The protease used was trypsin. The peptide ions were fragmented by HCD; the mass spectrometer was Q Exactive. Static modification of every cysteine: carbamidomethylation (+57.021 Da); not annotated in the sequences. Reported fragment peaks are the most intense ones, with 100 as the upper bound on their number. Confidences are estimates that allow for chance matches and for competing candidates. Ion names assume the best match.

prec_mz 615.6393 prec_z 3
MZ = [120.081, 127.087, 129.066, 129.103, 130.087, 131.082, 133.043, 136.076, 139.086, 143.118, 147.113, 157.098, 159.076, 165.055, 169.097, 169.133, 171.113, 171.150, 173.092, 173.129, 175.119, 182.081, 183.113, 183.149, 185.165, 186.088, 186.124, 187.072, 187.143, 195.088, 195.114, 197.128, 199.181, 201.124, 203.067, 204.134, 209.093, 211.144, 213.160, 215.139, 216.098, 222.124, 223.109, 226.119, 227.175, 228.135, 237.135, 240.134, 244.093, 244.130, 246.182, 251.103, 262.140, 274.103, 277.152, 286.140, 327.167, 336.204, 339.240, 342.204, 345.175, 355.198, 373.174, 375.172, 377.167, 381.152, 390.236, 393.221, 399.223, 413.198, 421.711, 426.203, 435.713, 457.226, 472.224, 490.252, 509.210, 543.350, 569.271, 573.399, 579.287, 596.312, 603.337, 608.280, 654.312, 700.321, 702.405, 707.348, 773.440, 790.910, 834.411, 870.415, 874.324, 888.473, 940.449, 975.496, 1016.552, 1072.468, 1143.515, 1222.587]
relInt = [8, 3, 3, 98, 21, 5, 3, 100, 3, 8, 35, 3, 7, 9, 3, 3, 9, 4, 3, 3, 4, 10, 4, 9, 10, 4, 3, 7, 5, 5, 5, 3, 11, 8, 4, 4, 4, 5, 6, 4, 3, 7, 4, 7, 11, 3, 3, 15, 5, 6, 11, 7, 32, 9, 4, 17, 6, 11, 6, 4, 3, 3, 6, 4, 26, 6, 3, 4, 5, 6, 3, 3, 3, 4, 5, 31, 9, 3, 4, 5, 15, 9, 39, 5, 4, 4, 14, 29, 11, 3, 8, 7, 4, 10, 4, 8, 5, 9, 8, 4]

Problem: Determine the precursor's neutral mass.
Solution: Evaluating 3 × (m/z − 1.00728) gives 1843.896 Da.

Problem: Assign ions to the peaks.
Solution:
147.113: y1+ +K
262.140: y2+ +D
377.167: y3+ +D
490.252: y4+ +I
603.337: y5+ +I
702.405: y6+ +V
773.440: y7+ +A
888.473: y8+ +D
975.496: y9+ +S
336.204: b3+ +VVH
393.221: b4+ +G
579.287: b6+ +GE
707.348: b7+ +Q
870.415: b8+ +Y
435.713: b8++
1072.468: b10+ +SD
1143.515: b11+ +A
129.103: y1-H2O+
130.087: y1-NH3+
244.130: y2-H2O+
345.175: b7-H2O++
171.150: a2+
143.118: int. AV-CO
159.076: int. GE-CO
171.113: int. AV
185.165: int. VI-CO
187.072: int. GE
195.088: int. HG
199.181: int. II-CO
203.067: int. SD
213.160: int. VI
223.109: int. YS-CO
227.175: int. II
237.135: int. VH
244.093: int. GGE
251.103: int. YS
274.103: int. SDA
286.140: int. DAV
342.204: int. IID
373.174: int. SDAV
381.152: int. HGGE
399.223: int. DAVI
136.076: Imm-Y

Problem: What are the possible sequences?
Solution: {"VVHGGEQYSDAVIIDDK": 0.99}

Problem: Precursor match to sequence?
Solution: From the calculated m/z, 615.6390, an error of +0.5 ppm follows.

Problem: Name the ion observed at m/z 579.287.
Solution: The signal at m/z 579.287 corresponds to b6+, namely the first 6 residues (VVHGGE), charge 1+.

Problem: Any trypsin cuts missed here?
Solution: It has none.

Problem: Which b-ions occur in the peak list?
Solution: b3, b4, b6, b7, b8, b10 and b11.